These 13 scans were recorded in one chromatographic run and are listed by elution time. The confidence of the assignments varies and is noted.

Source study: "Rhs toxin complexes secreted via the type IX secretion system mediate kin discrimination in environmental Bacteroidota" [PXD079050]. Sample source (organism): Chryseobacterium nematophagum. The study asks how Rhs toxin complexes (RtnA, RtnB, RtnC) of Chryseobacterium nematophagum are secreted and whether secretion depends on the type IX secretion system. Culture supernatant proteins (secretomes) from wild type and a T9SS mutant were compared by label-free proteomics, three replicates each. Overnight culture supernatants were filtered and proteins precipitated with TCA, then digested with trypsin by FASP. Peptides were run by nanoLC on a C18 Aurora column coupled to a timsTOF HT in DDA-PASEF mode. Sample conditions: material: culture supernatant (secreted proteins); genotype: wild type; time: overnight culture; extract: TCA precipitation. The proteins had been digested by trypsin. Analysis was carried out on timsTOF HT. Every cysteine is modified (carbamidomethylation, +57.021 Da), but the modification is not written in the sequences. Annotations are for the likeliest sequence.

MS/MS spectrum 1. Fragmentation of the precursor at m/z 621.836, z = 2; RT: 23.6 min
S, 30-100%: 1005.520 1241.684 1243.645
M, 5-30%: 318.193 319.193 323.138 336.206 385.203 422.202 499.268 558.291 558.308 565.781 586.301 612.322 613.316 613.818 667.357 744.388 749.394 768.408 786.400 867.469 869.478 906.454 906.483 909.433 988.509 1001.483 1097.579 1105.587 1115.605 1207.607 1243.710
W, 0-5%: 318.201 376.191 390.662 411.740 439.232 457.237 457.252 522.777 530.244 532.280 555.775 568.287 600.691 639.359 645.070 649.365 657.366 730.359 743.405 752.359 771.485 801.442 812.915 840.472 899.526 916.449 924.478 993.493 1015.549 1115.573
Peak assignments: y4 457.237; y5 558.291; y6 657.366; y7 744.388; y10 1105.587; b3 336.206; b4 499.268; b5 586.301; b7 786.400; y4-H2O 439.232; y6-H2O 639.359; y9-H2O 988.509; b3-H2O 318.193; b5-H2O 568.287; b6-H2O 667.357; b7-H2O 768.408; b8-H2O 867.469; a5 558.308; precursor-NH3++ 613.316
Best candidate: HVVYSVTVN[Ammonia-loss]NK
Chance of being right: 20%
Lower-ranked matches: HVVYSVTVNN[Ammonia-loss]K (20%); other (60%)
Positional isomers that this scan does not fully resolve.

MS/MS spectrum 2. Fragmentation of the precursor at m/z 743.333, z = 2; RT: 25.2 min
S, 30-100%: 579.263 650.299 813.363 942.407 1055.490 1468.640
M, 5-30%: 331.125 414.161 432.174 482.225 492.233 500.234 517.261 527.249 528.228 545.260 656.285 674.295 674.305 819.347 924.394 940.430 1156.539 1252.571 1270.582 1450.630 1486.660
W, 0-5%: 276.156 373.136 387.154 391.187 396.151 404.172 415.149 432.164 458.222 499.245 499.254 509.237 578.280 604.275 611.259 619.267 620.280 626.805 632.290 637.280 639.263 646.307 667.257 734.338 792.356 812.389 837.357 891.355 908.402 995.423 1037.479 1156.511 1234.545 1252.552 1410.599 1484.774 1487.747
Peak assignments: y2 276.156; y3 391.187; y4 492.233; y5 579.263; y6 650.299; y7 813.363; y10++ 578.280; b3 331.125; b4 432.174; b5 545.260; y6-H2O 632.290; y8-NH3 924.394; y9-NH3 1037.479; y11-NH3 1252.571; b4-H2O 414.161; b4-NH3 415.149; b5-H2O 527.249; b5-NH3 528.228; b6-NH3 656.285; b7-NH3 819.347; a5 517.261; precursor-H2O++ 734.338; int(ENTL) 458.222
Best candidate: SENTLQYASTN[Deamidated]EK
Chance of being right: 90%

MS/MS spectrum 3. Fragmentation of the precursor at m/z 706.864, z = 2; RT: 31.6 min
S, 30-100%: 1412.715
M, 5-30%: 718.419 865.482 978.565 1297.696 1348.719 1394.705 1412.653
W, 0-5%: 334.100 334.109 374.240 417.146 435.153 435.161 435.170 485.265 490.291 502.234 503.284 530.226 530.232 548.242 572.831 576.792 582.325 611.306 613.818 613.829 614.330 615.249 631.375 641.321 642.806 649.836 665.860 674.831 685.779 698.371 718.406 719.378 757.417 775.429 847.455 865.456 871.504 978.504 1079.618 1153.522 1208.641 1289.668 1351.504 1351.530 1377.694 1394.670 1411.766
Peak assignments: y3 374.240; y4 503.284; y5 631.375; y6 718.406; y7 865.482; y8 978.565; y9 1079.618; y10++ 613.829; y11 1297.696; b3 334.109; b4 435.153; b5 548.242; b10 1153.522; y7-H2O 847.455; y10-H2O 1208.641; b4-H2O 417.146; b5-H2O 530.226; precursor 1412.715; y10++ isotope 614.330
Best candidate: DAM[Oxidation]TIFSKQ[Deamidated]NLK
Chance of being right: 95%

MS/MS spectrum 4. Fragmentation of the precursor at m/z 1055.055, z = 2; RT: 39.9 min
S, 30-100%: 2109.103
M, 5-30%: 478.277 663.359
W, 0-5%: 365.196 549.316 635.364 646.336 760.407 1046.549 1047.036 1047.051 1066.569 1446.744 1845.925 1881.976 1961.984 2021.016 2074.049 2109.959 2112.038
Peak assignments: y10 1066.569; y14 1446.744; y18 1881.976; b3 365.196; b4 478.277; b5 549.316; b6 663.359; b7 760.407; b6-NH3 646.336; b18-H2O 1845.925; a6 635.364; precursor-NH3++ 1046.549; precursor 2109.103; precursor-NH3++ isotope 1047.051
Best candidate: VQHIANPPADGS[Formyl]SIAYTLVK
Chance of being right: 15%
Lower-ranked matches: VQHIANPPADGSS[Formyl]IAYTLVK (15%); VQHIANPPADGSSIAYT[Formyl]LVK (5%); other (65%)
Positional isomers that this scan does not fully resolve.

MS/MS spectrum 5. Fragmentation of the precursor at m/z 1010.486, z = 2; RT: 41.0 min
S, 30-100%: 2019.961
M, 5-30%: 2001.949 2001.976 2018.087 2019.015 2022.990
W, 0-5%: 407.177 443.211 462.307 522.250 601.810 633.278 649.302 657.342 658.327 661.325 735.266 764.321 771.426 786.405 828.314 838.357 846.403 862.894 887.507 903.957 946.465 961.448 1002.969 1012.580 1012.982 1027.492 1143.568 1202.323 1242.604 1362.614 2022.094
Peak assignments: y5 649.302; y6 764.321; y11 1362.614; b4 443.211; b7 771.426; b10 1143.568; precursor 2019.961
Best candidate: EAELSKLNEEIN[Deamidated]QMQDK
Chance of being right: 60%
Lower-ranked matches: EAELSKLNEEINQMQ[Deamidated]DK (10%); EAELSKLNEEINQ[Deamidated]MQDK (10%); other (20%)
Positional isomers that this scan does not fully resolve.

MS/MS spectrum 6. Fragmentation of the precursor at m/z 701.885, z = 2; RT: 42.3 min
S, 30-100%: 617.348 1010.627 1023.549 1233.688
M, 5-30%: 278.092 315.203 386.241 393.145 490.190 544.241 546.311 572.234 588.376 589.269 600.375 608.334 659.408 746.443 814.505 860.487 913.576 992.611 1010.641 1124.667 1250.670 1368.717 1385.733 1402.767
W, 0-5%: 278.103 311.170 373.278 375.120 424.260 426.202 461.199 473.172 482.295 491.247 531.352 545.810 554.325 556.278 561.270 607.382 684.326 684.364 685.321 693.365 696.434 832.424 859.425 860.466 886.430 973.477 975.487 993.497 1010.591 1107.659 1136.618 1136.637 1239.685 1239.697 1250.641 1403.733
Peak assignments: y3 315.203; y4 386.241; y6 600.375; y8 814.505; y9 913.576; y10 1010.627; y11 1124.667; y12 1239.697; b3 393.145; b4 490.190; b5 589.269; y5-NH3 482.295; y10-H2O 992.611; y11-NH3 1107.659; y11-NH3++ 554.325; b4-NH3 473.172; b5-NH3 572.234; b6-H2O 684.326; b6-NH3 685.321; b8-H2O 886.430; a5 561.270; precursor-NH3++ 693.365; precursor 1402.767; int(NPV) 311.170; int(N[Deamidated]NPV) 426.202
Best candidate: YN[Deamidated]NPVLTTLAPAK
Chance of being right: 98%

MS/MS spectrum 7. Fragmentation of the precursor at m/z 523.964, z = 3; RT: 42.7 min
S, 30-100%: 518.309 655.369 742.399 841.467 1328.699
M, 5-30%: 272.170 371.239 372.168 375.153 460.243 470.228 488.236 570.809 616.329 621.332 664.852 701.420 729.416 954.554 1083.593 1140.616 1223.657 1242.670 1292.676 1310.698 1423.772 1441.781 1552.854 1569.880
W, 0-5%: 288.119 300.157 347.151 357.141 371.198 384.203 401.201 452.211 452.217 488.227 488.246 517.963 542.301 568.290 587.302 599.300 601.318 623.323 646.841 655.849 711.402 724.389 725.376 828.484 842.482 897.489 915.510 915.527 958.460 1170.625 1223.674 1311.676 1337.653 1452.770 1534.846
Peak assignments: y2 272.170; y3 371.239; y4 518.309; y5 655.369; y6 742.399; y7 841.467; y8 954.554; y9 1083.593; y9++ 542.301; y10 1140.616; y10++ 570.809; y11++ 621.332; y12 1328.699; y12++ 664.852; y13 1441.781; b6 616.329; b7 729.416; b8 828.484; b9 915.510; y6-H2O 724.389; y6-NH3 725.376; y11-H2O 1223.657; y12-H2O 1310.698; y12-NH3 1311.676; y12-H2O++ 655.849; y13-H2O 1423.772; b6-NH3 599.300; b6-NH3++ 300.157; b7-H2O 711.402; a7 701.420; precursor-H2O+++ 517.963; precursor 1569.880; int(TGE) 288.119; int(SHF) 372.168; int(STGE) 375.153; int(HFV) 384.203; int(TGEL) 401.201
Best candidate: KLSTGELVSHFVPR
Chance of being right: 99%

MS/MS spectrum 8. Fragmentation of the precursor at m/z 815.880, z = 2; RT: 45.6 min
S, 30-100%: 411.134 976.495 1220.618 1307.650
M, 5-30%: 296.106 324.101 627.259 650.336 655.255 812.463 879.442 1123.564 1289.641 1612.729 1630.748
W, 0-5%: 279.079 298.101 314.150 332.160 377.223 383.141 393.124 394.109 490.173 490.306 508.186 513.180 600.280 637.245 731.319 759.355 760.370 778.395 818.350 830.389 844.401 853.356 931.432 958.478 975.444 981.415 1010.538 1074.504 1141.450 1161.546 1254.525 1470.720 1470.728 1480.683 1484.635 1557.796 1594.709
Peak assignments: y3 377.223; y4 490.306; y5 650.336; y6 778.395; y7 879.442; y8 976.495; y9 1123.564; y10 1220.618; y11 1307.650; y12 1470.720; b2 324.101; b3 411.134; b4 508.186; b5 655.255; b7 853.356; b8 981.415; b9 1141.450; b10 1254.525; b12 1484.635; y8-H2O 958.478; y11-H2O 1289.641; b3-H2O 393.124; b4-H2O 490.173; b5-H2O 637.245; a2 296.106; a3 383.141; a5 627.259; precursor 1630.748; int(SPF-H2O) 314.150; int(SPF) 332.160; int(PTQCL) 600.280; int(PFPTQC) 731.319
Best candidate: CYSPFPTQCLMVK
Chance of being right: 99%

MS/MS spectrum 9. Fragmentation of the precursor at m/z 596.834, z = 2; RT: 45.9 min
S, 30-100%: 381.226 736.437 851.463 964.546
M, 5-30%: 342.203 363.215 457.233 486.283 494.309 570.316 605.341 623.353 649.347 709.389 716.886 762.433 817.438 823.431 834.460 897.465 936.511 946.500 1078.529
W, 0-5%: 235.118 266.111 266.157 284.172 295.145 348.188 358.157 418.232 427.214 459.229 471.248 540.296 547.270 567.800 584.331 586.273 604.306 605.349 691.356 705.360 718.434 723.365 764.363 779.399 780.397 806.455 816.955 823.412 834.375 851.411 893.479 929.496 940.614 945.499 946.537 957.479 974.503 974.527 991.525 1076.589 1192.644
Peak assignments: y2 284.172; y3 381.226; y4 494.309; y5 623.353; y6 736.437; y7 851.463; y8 964.546; b3 342.203; b4 457.233; b5 570.316; y3-H2O 363.215; y5-H2O 605.341; y6-H2O 718.434; y8-H2O 946.537; int(PH) 235.118; int(LN[Deamidated]IE) 471.248
Best candidate: DLLN[Deamidated]IELPHK
Chance of being right: 99%

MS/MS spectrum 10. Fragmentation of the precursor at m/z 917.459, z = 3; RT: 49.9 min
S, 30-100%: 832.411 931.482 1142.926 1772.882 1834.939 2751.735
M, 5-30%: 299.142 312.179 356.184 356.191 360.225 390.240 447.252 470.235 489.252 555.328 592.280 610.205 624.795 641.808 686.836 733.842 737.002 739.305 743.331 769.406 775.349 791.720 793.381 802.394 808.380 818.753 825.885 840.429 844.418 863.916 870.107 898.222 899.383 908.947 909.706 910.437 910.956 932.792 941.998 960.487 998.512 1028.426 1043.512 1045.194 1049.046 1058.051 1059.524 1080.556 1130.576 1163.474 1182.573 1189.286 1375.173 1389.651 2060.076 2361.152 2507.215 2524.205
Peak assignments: y3 360.225; y4 447.252; y8 832.411; y9 931.482; y18++ 998.512; y21 2361.152; y22 2524.205; b3 390.240; b11++ 686.836; b15++ 910.437; y15-H2O++ 802.394; y22-NH3 2507.215
Best candidate: IIYYSDNFLKDYNAVVGNN[Deamidated]VSVNK
Chance of being right: 40%
Lower-ranked matches: IIYYSDNFLKDYNAVVGN[Deamidated]NVSVNK (40%); other (20%)
Positional isomers that this scan does not fully resolve.

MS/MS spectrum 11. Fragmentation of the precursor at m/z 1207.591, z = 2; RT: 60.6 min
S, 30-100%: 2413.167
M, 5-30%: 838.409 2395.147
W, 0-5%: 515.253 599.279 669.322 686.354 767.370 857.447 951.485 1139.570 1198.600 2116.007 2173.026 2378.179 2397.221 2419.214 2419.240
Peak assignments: y7 767.370; y8 838.409; y9 951.485; y11 1139.570; b8 686.354; b8-NH3 669.322; precursor 2413.167
Best candidate: QLGGSATAGLEASMSTLAGSFDSVR at M+1
Chance of being right: 45%
Lower-ranked matches: other (55%)

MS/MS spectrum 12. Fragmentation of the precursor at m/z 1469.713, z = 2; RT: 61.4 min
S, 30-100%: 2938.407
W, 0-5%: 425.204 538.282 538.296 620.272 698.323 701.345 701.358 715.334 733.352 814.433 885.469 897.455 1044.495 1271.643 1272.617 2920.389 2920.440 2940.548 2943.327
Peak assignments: y3 425.204; y4 538.282; y5 701.345; y6 814.433; y7 885.469; y11 1272.617; b6 620.272; b7 733.352; b7-H2O 715.334; b10-H2O 1044.495; precursor 2938.407
Best candidate: EAGNFTISLEGTEGLFSN[Deamidated]GQAIYLYDK
Chance of being right: 50%
Lower-ranked matches: EAGNFTISLEGTEGLFSNGQAIYLYDK at M+1 (20%); EAGNFTISLEGTEGLFSNGQ[Deamidated]AIYLYDK (10%); other (20%)

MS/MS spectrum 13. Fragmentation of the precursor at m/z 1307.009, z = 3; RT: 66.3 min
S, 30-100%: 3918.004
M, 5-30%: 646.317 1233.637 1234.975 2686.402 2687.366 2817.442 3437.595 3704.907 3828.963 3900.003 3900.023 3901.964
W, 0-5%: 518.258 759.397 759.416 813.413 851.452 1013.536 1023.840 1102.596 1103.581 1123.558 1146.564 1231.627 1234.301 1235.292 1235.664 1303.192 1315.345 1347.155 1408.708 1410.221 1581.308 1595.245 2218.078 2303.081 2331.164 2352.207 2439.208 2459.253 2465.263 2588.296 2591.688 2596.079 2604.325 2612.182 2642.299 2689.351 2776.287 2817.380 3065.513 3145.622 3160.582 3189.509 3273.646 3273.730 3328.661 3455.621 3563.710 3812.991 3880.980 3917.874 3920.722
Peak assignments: y5 518.258; y7 646.317; y8 759.397; y11 1102.596; y12 1231.627; b19 2218.078; b20 2331.164; b21 2459.253; b22 2588.296; b23 2687.366; b24++ 1408.708; b34 3828.963; precursor 3918.004
Best candidate: RVLN[Deamidated]ALQQNIANYEQQFGEIKEVEPFVLGASNVQA at M+1
Chance of being right: 90%